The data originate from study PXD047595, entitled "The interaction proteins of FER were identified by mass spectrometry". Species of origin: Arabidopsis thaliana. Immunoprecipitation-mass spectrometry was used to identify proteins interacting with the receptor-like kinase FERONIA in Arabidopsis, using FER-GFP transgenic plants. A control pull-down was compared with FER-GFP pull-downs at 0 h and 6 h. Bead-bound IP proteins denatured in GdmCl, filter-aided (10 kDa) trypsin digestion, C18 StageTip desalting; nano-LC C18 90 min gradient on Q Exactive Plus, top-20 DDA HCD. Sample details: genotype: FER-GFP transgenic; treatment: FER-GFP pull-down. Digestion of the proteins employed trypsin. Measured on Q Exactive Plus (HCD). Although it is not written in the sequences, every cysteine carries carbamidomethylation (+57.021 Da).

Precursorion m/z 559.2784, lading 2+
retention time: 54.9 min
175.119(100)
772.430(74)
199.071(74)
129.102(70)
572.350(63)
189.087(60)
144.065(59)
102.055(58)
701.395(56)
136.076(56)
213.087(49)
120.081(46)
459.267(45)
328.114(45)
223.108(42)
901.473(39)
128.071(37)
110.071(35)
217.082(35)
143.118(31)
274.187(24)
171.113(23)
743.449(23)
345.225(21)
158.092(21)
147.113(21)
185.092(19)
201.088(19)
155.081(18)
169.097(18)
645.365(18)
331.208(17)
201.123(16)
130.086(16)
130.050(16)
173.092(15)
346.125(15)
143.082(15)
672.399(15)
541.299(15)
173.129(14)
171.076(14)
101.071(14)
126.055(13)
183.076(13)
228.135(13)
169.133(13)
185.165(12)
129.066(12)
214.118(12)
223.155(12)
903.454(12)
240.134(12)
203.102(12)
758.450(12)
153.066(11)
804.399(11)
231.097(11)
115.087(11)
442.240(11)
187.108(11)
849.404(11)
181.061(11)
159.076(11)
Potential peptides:
1. DTEAELNAVR | 99%
Mods: none; Chemical formula: C45H76N14O19; Calculated monoisotopic mass: 1116.5411 Da; Precursor error: +1.0 ppm; Matched intensity: 43%; Cleavages seen: 8 of 9; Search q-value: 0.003
Annotated peaks: 102.055: immonium E, 158.092: y1-NH3, 175.119: y1, 189.087: a2, 199.071: b2-H2O, 217.082: b2, 274.187: y2, 328.114: b3-H2O, 345.225: y3, 346.125: b3, 442.240: y4-NH3, 459.267: y4, 572.350: y5, 701.395: y6, 772.430: y7, 901.473: y8